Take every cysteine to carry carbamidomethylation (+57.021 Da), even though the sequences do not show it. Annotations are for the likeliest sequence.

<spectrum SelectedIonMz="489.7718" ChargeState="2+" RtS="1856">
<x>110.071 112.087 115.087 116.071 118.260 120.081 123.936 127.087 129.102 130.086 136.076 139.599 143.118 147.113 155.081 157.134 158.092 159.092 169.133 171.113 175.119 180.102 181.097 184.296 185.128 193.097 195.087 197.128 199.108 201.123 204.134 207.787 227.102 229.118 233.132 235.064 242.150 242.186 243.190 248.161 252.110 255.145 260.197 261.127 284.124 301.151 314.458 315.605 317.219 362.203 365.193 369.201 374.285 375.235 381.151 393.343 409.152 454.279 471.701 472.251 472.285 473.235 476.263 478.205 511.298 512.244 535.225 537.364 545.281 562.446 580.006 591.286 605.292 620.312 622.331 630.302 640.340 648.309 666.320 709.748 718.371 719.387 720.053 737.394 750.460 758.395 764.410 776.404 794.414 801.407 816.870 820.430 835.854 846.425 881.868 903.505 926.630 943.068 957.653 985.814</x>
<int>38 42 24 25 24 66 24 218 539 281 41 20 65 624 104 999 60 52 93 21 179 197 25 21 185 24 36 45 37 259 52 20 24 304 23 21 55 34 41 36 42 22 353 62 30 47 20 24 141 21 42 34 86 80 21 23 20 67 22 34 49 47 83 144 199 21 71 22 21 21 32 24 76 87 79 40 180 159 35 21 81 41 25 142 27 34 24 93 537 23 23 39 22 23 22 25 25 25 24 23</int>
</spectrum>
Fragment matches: 110.071 (Imm-H) | 127.087 (GP-CO internal) | 129.102 (y1-H2O) | 130.086 (y1-NH3) | 143.118 (LG-CO internal) | 147.113 (y1) | 155.081 (GP internal) | 157.134 (a2) | 171.113 (LG internal) | 185.128 (b2) | 195.087 (GH internal) | 199.108 (PE-CO internal) | 227.102 (PE internal) | 242.150 (b3) | 242.186 (y2-H2O) | 252.110 (GHG internal) | 260.197 (y2) | 284.124 (GPE internal) | 317.219 (y3) | 365.193 (GHGI internal) | 369.201 (y7++) | 381.151 (EGHG internal) | 454.279 (y4) | 478.205 (PEGHG internal) | 511.298 (y5) | 591.286 (PEGHGI internal) | 622.331 (y6-H2O) | 640.340 (y6) | 719.387 (y7-H2O) | 737.394 (y7) | 776.404 (y8-H2O) | 794.414 (y8)
Sequence: ALGPEGHGIK
Est. probability: 99%
Modifications: none
Elemental formula: C43H71N13O13
Calculated mass: 977.5294 Da
Precursor mass error: -0.4 ppm
Matched intensity: 61%
Protein match: Pyruvate kinase PKLR (PKLR, P30613)
Taxon: Homo sapiens
Precursor neutral mass: 977.529 Da
Order taken from the database: A1-L2

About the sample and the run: The sample originates from Homo sapiens. Sample details: clinical group: histologically normal; time: adult; material: liver; extract: basic reversed-phase peptide fractionation; method: basic reversed-phase fractionation, LTQ Orbitrap Elite; fraction: 16. Frag. method: HCD.